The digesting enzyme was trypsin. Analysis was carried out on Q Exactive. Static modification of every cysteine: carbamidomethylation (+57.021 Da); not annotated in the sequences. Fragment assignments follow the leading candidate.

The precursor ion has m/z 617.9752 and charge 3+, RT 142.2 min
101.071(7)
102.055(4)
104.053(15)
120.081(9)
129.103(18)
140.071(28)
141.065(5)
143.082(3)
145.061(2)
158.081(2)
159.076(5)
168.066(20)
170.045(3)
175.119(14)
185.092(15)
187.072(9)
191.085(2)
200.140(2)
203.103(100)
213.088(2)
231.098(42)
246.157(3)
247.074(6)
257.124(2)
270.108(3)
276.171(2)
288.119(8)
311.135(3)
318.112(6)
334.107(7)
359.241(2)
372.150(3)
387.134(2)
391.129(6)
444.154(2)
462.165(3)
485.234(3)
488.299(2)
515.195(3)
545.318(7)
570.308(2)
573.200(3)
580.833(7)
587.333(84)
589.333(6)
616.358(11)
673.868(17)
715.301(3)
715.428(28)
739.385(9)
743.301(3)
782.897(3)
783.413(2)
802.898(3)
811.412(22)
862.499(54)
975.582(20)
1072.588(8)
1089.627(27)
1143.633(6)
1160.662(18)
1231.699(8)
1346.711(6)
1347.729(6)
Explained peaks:
175.119	y1
246.157	y2
359.241	y3
587.333	y5
715.428	y6
862.499	y7
975.582	y8
488.299	y8++
1089.627	y9
545.318	y9++
1160.662	y10
580.833	y10++
1231.699	y11
616.358	y11++
1346.711	y12
673.868	y12++
739.385	y13++
782.897	y14++
811.412	y15++
231.098	b2
288.119	b3
570.308	y5-NH3
1072.588	y9-NH3
1143.633	y10-NH3
802.898	y15-NH3++
213.088	b2-H2O
270.108	b3-H2O
203.103	a2
143.082	int. AA
145.061	int. GS
159.076	int. EG-CO
187.072	int. EG
247.074	int. MD
257.124	int. AAN
276.171	int. FK
318.112	int. MDA
334.107	int. SMD
372.150	int. DAAN
391.129	int. GSMD
102.055	imm(E)
104.053	imm(M)
120.081	imm(F)
Candidate: TEGSMDAANLFKPMLAR 0.99
PTMs: none | Formula: C79H130N22O25S2 | Calculated monoisotopic mass: 1850.9019 Da | Measured neutral mass: 1850.904 Da | Order not shown by the fragments: T1-E2, P13-M14